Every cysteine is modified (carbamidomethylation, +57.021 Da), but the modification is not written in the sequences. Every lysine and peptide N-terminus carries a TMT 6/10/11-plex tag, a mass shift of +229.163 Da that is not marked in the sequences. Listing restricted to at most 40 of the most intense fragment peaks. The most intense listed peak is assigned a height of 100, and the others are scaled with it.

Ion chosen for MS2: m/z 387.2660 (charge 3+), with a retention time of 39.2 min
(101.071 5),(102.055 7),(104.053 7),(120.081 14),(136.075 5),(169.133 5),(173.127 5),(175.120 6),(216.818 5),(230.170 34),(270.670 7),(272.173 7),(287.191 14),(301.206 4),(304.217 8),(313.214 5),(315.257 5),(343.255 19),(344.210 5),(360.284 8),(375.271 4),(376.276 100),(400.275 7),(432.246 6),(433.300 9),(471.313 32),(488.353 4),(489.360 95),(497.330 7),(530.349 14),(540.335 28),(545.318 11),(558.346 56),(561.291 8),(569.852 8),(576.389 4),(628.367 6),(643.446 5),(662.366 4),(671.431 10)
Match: IAGSIIK (95%)
Chemical formula: C48[13C]8H100N10[15N]2O13; Calculated mass: 1158.7742 Da; Error: +1.7 ppm; Share of listed intensity explained: 67%; Backbone bonds with an ion: 5 of 6; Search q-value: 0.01; Protein match: Fibrous sheath-interacting protein 2 (Fsip2, A0ABK0LHF7); Residues: 5233-5239; Order not fixed by the main ion series: A2-G3
Peak identities: tag ion = 230.170; a1 = 315.257; b1 = 343.255; y1 = 376.276; b3 = 471.313; y2 = 489.360; a4 = 530.349; b4-H2O = 540.335; b4 = 558.346; b5 = 671.431

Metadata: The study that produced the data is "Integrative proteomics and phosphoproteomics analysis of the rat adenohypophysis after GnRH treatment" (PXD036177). Derived from Rattus norvegicus. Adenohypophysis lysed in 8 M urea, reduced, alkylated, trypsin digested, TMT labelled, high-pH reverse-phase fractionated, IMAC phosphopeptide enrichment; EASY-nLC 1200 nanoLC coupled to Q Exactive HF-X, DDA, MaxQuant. Recorded for this sample: material: adenohypophysis; multiplexed conditions: negative control and GnRH (gonadorelin) treated. Peptides were produced with trypsin as the protease. Which fragmentation method? HCD.